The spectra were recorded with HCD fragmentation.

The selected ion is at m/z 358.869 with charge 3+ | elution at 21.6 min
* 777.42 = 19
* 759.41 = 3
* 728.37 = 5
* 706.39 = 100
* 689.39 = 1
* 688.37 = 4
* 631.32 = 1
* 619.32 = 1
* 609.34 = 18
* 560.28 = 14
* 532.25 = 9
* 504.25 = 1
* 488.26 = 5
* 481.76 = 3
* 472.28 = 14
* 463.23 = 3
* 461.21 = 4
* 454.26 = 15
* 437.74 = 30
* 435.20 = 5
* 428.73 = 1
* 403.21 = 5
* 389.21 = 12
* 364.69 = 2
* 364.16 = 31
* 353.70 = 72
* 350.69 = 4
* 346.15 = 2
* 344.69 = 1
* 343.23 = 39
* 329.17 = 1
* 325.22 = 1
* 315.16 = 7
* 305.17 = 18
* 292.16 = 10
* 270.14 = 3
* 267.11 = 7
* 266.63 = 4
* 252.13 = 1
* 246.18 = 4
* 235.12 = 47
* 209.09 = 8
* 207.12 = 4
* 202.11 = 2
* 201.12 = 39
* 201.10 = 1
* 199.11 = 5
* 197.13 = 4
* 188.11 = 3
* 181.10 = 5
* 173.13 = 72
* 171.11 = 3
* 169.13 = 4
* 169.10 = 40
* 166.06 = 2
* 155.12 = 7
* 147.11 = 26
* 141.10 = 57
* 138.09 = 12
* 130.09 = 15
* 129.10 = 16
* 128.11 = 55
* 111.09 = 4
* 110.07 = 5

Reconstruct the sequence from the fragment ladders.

With m/z 358.869 and charge 3+, the precursor has a neutral mass of 1073.585 Da.

y ions in order from the C-terminus, measured from water plus a proton (19.018):
y1 147.11: +128.09 = K
y2 246.18: +99.07 = V
y3 343.23: +97.05 = P
y4 472.28: +129.05 = E
y5 609.34: +137.06 = H
y6 706.39: +97.05 = P
y7 777.42: +71.03 = A
What is left from the last y ion to MH+: 297.17 = an unresolved gap

What the steps support is [gap 297.17]APHEPVK; they leave the rest open.

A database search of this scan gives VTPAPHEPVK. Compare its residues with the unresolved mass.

297.17: VTP, 297.169 by calculation
Whole peptide: calculated 1073.587 Da, measured 1073.585.

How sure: high
Ions assigned: {"110.07": "immonium H", "129.10": "y1-H2O", "130.09": "y1-NH3", "141.10": "internal-PA-CO", "147.11": "y1", "169.10": "internal-PA", "169.13": "internal-PV-CO", "171.11": "internal-TP-CO", "173.13": "a2", "181.10": "internal-TP-H2O", "197.13": "internal-PV", "199.11": "internal-TP", "201.12": "b2", "207.12": "internal-PH-CO", "235.12": "internal-PH", "246.18": "y2", "252.13": "internal-TPA-H2O", "267.11": "internal-HE", "270.14": "internal-TPA", "292.16": "y8^3+", "305.17": "y5^2+", "325.22": "y3-H2O", "343.23": "y3", "344.69": "y6-H2O^2+", "346.15": "internal-PHE-H2O", "353.70": "y6^2+", "364.16": "internal-PHE", "389.21": "y7^2+", "403.21": "internal-PAPH", "428.73": "y8-H2O^2+", "435.20": "internal-APHE", "437.74": "y8^2+", "454.26": "y4-H2O", "461.21": "internal-PHEP", "463.23": "internal-HEPV", "472.28": "y4", "488.26": "y9^2+", "560.28": "internal-PHEPV", "609.34": "y5", "688.37": "y6-H2O", "706.39": "y6", "759.41": "y7-H2O", "777.42": "y7"}